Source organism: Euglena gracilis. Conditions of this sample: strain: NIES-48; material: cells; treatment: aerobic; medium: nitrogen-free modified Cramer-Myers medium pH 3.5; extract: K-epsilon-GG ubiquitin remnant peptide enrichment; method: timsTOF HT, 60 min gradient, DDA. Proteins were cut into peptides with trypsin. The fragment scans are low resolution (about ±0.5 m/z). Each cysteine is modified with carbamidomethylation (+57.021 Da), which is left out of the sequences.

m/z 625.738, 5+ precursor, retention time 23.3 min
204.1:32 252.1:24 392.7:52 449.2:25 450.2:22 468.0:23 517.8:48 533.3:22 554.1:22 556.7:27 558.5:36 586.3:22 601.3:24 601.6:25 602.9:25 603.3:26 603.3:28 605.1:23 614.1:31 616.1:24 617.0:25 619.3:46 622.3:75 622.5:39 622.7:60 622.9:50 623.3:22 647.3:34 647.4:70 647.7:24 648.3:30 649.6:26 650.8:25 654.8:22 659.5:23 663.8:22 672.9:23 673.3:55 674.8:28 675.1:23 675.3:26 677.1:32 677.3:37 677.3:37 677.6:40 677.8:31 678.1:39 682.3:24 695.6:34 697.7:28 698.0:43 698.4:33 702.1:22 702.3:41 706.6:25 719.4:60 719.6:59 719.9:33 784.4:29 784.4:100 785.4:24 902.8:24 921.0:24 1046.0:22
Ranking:
  NHGIHFRVLAKTLRMSGGDHLHSGTVVGK (highly likely)
Calculated monoisotopic mass: 3123.6625 Da
Backbone bonds with an ion: 7 of 28
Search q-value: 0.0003
From protein: Ribulose bisphosphate carboxylase large chain (rbcL, P00878)
Measured neutral mass: 3123.654 Da
Order taken from the database: N1-H2, G3-G18, S23-V27, G28-K29
Fragment annotation:
204.1	y2
252.1	b2
449.2	y9^2
622.3	precursor-H2O^5
647.4	y7
659.5	b18^3
698.0	b19^3
784.4	y8
785.4	y8 iso1
1046.0	b19^2